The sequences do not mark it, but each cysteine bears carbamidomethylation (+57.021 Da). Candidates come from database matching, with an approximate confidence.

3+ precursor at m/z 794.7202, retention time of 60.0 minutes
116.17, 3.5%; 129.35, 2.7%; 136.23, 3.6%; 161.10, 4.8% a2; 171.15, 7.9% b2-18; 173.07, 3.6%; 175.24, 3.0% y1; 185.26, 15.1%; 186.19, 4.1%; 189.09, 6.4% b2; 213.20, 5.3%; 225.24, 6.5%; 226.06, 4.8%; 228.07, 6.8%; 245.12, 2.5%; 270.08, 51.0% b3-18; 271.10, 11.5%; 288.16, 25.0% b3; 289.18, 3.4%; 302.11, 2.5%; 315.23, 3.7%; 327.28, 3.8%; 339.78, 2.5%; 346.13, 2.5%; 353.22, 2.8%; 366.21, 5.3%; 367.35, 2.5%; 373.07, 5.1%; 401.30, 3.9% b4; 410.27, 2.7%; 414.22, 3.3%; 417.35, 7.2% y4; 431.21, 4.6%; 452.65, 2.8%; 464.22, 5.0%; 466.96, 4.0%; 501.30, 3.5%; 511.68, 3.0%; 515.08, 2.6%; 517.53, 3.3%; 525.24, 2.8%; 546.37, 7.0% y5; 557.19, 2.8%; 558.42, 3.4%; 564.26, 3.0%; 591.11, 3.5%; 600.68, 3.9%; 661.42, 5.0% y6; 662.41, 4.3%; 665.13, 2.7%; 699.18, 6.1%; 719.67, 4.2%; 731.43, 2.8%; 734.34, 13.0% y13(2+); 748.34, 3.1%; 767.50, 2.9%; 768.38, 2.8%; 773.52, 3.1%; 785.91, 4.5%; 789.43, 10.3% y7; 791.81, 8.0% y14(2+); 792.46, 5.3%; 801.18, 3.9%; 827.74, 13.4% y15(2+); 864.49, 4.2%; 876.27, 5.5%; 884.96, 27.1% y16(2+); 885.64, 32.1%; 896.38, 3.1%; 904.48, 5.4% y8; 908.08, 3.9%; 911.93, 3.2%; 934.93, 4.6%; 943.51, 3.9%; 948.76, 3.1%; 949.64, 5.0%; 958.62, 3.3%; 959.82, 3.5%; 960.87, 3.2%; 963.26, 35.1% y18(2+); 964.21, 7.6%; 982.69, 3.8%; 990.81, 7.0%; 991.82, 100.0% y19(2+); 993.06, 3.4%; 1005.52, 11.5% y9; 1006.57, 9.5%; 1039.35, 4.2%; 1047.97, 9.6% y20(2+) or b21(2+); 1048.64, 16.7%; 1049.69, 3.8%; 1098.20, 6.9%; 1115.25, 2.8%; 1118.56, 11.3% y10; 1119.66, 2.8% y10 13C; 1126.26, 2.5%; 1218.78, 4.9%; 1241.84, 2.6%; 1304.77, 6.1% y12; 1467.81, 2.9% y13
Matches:
#1 STVIGGVN[Deamidated]ADYSVLTDKDEAGNR 0.95
Monoisotopic mass: 2381.1347 Da | Mass error: +1.7 ppm | Matched intensity: 51% | Backbone bonds with an ion: 17 of 22 | Source protein: CoA ester lyase (mclA, P71503) | Observed mass: 2381.139 Da | Stretches of unproven order: S1-T2, G6-V7, S12-V13, A20-N22

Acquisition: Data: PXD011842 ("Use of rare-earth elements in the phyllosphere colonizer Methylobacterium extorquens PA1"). Taxon: Methylorubrum extorquens PA1. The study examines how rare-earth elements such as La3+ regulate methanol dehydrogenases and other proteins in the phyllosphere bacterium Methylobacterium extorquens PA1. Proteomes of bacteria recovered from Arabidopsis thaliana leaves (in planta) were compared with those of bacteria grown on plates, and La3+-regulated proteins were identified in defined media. Proteolysis: trypsin. Measured on Orbitrap Fusion (HCD). Low-resolution MS/MS; allow 0.5 m/z on fragment masses.